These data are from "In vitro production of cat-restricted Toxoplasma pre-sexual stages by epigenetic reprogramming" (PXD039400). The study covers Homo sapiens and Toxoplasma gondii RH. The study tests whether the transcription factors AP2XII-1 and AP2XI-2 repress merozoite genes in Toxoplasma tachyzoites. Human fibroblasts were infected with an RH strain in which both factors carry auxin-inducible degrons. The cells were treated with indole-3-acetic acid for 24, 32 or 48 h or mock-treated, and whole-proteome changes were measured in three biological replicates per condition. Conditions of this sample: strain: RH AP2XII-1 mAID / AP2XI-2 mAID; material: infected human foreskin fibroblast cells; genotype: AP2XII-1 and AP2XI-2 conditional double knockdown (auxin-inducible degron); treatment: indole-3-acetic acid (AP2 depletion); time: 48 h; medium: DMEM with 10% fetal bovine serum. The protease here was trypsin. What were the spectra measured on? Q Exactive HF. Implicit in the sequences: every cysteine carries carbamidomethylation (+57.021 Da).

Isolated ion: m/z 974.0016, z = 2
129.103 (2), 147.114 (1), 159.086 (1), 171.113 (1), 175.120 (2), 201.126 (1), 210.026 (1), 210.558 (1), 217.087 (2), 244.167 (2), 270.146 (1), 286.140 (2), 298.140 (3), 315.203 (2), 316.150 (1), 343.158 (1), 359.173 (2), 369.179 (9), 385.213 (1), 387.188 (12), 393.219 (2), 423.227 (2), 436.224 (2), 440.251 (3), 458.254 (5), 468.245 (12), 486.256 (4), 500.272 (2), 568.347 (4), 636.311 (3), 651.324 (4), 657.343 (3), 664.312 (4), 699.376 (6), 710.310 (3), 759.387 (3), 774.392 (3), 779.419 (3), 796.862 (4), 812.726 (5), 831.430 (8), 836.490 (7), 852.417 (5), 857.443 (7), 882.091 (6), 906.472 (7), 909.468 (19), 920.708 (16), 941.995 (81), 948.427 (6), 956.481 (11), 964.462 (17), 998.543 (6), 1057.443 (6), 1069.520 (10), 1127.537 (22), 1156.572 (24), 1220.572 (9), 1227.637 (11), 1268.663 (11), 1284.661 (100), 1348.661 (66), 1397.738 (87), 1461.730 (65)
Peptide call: AVDTVLGANAERVEEM(ox)VK
How sure: very high, 99%
Modified residues: oxidation on M16; Mass error: +5.5 ppm; Matched intensity: 65%; Bond coverage: 8 of 17; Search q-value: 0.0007; Measured neutral mass: 1945.989 Da; Order taken from the database: A1-V2, G7-E11, R12-E15, M16-V17
Fragment ions:
y_1-H2O	129.103
y_1	147.114
b_2	171.113
b_3	286.140
internal-VDT-H2O	298.140
internal-VDT	316.150
b_4-H2O	369.179
b_4	387.188
y_3	393.219
b_5-H2O	468.245
b_5	486.256
y_15(2+)	831.430
y_7	906.472
precursor-CH4SO(2+)	941.995
y_11-CH4SO	1227.637
y_12-CH4SO	1284.661
y_12	1348.661
y_13-CH4SO	1397.738
y_13	1461.730